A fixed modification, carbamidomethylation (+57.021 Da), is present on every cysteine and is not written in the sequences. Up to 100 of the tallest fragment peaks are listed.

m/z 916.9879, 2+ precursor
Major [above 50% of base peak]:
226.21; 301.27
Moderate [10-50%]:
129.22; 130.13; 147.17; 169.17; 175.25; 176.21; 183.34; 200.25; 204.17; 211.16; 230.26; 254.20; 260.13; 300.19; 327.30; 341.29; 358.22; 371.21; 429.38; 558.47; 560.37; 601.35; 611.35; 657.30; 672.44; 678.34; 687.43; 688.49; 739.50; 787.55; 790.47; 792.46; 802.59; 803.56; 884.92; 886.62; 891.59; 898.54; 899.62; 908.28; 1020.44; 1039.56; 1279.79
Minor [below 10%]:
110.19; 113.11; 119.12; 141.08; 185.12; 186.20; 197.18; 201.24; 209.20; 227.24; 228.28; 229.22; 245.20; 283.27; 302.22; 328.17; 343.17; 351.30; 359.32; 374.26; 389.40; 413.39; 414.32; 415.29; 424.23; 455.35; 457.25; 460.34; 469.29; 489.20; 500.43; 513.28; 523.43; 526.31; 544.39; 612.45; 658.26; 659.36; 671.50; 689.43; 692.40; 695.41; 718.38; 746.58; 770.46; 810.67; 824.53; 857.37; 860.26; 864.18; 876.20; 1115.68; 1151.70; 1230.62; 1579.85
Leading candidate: [Delta:H(2)C(2)]-NIPVGSTVHNVEMKPGK 90%
Theoretical neutral mass: 1831.9615 Da
Error: -0.1 ppm
Explained intensity: 40%
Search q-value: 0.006
Residues the ladder does not order: G5-T7, H9-E12
Assignments: y1 = 147.17, y2 = 204.17, y3 = 301.27, y4 = 429.38, y5 = 560.37, y9 = 1039.56, y13²⁺ = 692.40, y15 = 1579.85, y15²⁺ = 790.47, b1 = 141.08, b2 = 254.20, b3 = 351.30, b7 = 695.41, y1-H2O = 129.22, y3-H2O = 283.27, y6-H2O = 671.50, y6-NH3 = 672.44, y7-H2O = 770.46, b5-H2O = 489.20, b7-NH3 = 678.34, a1 = 113.11, a2 = 226.21, precursor-H2O²⁺ = 908.28, imm H = 110.19

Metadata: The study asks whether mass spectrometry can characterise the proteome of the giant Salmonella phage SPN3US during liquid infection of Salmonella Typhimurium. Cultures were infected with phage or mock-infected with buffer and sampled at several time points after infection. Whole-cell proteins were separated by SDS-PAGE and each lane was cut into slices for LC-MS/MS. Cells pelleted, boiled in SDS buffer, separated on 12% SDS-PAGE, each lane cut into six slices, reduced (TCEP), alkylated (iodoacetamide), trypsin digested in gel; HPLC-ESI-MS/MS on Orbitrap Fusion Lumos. Sample details: organism: Salmonella enterica serovar Typhimurium; material: cells; medium: M9CA medium with glucose. Protease for the digest: trypsin. Acquired on Orbitrap Fusion Lumos. Low-resolution MS/MS; allow 0.5 m/z on fragment masses.